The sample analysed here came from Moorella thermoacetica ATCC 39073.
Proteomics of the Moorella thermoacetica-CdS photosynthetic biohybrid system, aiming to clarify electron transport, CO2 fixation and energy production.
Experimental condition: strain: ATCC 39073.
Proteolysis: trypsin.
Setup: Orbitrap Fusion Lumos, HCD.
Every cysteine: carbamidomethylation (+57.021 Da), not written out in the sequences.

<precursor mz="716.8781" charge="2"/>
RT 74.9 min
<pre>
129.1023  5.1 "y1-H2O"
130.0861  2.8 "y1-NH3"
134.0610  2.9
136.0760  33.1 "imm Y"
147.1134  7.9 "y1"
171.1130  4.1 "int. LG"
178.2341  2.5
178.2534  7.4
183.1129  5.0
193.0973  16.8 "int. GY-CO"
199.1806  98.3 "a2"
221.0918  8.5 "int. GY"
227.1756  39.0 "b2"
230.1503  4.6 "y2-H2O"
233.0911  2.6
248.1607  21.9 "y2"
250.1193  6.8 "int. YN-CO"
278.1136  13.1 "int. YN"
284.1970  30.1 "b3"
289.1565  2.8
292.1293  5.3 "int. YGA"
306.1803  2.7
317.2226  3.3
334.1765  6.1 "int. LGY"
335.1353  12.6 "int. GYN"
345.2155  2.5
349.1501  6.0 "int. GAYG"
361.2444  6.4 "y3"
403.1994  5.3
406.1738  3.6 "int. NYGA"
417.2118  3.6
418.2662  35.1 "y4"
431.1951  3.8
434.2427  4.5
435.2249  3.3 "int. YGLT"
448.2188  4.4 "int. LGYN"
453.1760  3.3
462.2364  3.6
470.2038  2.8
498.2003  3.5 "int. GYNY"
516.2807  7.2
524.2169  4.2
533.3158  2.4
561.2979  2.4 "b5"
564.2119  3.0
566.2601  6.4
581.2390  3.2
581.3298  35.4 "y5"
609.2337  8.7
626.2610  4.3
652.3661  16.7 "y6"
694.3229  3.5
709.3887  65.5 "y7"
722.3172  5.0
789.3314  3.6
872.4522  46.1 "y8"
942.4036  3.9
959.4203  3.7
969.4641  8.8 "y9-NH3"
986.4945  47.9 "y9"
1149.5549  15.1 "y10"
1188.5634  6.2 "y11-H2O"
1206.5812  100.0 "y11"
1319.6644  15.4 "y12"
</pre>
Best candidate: ILGYNYGAYGLTK
Confidence: 99%
Modifications: none | Calculated mass: 1431.7398 Da | Matched intensity: 86% | Observed mass: 1431.742 Da